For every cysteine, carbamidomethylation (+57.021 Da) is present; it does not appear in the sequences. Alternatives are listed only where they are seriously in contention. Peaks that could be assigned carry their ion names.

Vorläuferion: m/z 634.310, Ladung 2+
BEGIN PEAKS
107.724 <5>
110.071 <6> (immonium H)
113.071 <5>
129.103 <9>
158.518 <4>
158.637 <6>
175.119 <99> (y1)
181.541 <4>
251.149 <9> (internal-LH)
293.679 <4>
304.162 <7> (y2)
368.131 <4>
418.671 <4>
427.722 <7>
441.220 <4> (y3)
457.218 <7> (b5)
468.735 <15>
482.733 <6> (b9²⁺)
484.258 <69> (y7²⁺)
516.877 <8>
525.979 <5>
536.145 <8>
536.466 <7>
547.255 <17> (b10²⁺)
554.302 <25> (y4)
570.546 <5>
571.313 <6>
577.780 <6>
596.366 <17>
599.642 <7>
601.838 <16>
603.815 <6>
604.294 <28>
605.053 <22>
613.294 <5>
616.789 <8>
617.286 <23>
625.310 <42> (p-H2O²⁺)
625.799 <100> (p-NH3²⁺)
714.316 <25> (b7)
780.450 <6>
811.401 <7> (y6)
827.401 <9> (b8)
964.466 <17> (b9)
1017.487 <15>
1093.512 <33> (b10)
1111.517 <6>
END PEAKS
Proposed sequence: AGGDRQELHER
Probability correct: 99%
Calculated monoisotopic mass: 1266.6065 Da
Cleavages seen: 6 of 10
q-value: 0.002

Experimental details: Digestion was done with trypsin.